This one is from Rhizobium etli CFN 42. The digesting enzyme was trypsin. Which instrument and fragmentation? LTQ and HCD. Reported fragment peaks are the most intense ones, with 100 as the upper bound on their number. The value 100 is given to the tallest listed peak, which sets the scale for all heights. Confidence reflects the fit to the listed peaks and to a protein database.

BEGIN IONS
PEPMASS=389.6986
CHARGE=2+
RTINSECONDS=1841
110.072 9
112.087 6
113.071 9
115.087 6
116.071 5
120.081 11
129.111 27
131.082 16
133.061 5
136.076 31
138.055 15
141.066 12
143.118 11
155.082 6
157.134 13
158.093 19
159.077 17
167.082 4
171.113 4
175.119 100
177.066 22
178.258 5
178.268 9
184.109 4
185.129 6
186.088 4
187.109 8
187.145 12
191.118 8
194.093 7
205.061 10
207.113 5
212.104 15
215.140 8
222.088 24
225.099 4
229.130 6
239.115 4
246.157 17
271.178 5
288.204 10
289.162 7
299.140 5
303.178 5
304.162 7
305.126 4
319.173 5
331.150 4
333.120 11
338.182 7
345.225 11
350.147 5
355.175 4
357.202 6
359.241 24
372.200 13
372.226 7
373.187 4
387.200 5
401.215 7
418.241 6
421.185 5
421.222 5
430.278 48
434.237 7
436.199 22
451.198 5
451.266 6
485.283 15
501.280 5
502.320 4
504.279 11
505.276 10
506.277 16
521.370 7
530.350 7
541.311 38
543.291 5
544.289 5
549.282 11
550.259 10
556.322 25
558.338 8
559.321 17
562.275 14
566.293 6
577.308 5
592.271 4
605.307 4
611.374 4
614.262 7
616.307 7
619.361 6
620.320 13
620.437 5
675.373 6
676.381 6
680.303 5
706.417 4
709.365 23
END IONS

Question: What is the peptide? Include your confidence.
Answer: GTAIM(+15.99)NR
Assignment confidence: very high, 98%

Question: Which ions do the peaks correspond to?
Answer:
y1 175.12
y2 289.16
y3 436.20
y4 549.28
y5 620.32
b2 159.08
y1-NH3 158.09
y3-CH4SO 372.20
y4-CH4SO 485.28
y5-CH4SO 556.32
b2-H2O 141.07
b3-H2O 212.10
a2 131.08
R-NH3 immonium 112.09